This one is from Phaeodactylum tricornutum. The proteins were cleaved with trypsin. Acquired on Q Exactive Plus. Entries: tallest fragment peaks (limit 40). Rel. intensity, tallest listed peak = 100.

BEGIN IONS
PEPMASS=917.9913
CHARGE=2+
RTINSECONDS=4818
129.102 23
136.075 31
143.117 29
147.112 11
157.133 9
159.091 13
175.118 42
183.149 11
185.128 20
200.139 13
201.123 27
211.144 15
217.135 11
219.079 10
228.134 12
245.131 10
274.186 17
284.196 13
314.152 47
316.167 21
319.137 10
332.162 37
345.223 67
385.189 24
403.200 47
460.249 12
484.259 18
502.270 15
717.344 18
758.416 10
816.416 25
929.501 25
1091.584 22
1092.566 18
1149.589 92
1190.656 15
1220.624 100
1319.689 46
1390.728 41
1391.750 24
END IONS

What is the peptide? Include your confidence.
ISMLAVAGYLVQEN[Deamidated]GIR (99%)

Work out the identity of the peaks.
1220.624 y11
1149.589 y10
345.223 y3
314.152 b3-18
403.200 int. SMLA
1319.689 y12
175.118 y1
1390.728 y13
332.162 b3
136.075 imm Y
201.123 b2
816.416 y7
929.501 y8
316.167 int. MLA
185.128 int. LA
1092.566 y9
717.344 y6
200.139 int. VQ-28
284.196 int. LAV
228.134 int. VQ
460.249 y4
217.135 int. ML-28
219.079 int. SM
245.131 int. ML
157.133 int. LA-28

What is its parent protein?
Fucoxanthin-chlorophyll a-c binding protein E, chloroplastic (FCPE, Q41093), residues 73 to 89; the same sequence is also encoded elsewhere (other genes: 1).